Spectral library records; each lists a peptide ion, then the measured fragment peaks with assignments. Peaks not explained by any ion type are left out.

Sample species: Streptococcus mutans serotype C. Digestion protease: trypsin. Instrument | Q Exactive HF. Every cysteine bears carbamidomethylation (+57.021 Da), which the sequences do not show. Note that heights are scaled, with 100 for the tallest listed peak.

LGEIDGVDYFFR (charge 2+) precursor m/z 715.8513
102.055:24 imm E
120.081:12 imm F
136.075:8 imm Y
143.118:11 a2
159.077:4 GE-CO internal
171.113:55 b2
175.119:19 y1
187.071:19 GE internal
201.124:7 ID-CO internal
215.139:16 EI-CO internal
229.118:6 ID internal
243.133:8 EI internal
272.124:5 DGV internal
272.161:10 a3
279.097:3 DY internal
286.141:3 IDG internal
300.155:70 b3
305.162:6 y2-NH3
322.188:6 y2
415.184:6 GEID internal
469.254:9 y3
632.318:53 y4
747.346:40 y5
846.413:9 y6
903.434:83 y7
1000.443:5 y8-H2O
1001.431:6 y8-NH3
1018.461:100 y8
1131.547:36 y9
1260.579:4 y10
1317.607:20 y11
How sure: 0.99

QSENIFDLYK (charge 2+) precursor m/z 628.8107
101.071:20 a1
102.055:18 imm E
120.081:59 imm F
129.102:43 y1-H2O
130.086:15 y1-NH3
136.076:100 imm Y
147.112:26 y1
198.086:6 b2-H2O
199.071:10 b2-NH3
201.123:5 DL-CO internal
226.082:4 EN-H2O internal
228.134:5 NI internal
229.117:4 DL internal
244.094:3 EN internal
263.102:9 FD internal
310.176:19 y2
376.187:14 IFD internal
423.255:5 y3
442.158:5 b4-NH3
538.284:14 y4
555.241:4 b5-NH3
619.807:10 parent-H2O^2+
685.355:23 y5
798.430:4 y6
816.354:26 b7-H2O
929.432:5 b8-H2O
How sure: 0.99